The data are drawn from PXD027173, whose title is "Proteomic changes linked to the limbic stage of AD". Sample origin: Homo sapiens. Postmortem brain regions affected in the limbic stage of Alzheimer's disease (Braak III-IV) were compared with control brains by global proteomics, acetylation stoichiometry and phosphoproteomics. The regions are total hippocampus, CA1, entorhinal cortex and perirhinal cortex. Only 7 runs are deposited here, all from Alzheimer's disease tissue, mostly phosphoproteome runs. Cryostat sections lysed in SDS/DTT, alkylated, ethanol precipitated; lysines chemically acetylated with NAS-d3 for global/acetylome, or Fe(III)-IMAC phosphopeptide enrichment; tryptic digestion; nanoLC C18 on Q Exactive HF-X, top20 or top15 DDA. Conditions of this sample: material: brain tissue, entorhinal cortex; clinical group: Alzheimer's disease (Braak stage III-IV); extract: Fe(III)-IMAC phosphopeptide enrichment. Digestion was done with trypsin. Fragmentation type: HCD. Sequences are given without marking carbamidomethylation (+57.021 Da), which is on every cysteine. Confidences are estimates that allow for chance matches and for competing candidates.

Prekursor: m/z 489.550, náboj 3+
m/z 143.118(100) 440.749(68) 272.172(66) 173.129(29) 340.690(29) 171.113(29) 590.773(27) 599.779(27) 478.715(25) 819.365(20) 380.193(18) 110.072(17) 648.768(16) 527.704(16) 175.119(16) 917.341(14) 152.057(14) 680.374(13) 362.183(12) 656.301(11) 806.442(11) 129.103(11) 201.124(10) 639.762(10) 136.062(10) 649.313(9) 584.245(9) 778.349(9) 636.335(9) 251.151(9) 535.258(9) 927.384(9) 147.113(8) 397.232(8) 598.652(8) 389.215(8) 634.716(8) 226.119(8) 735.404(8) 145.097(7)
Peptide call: AVELHYEEGS[Phospho]PR - 99%
Intensity explained: 58%
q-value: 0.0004
Protein: Phospholipid transfer protein C2CD2L (C2CD2L, O14523)
Cleavage: one end was not made by the enzyme
Peak labels: 175.119 (y1), 272.172 (y2), 917.341 (y7), 527.704 (y8^2+), 584.245 (y9^2+), 648.768 (y10^2+), 171.113 (b2), 656.301 (y6-H3PO4), 819.365 (y7-H3PO4), 478.715 (y8-H3PO4^2+), 535.258 (y9-H3PO4^2+), 599.779 (y10-H3PO4^2+), 639.762 (y10-H2O^2+), 649.313 (y11-H3PO4^2+), 143.118 (a2), 251.151 (internal LH), 362.183 (internal ELH-H2O), 380.193 (internal ELH), 110.072 (immonium H)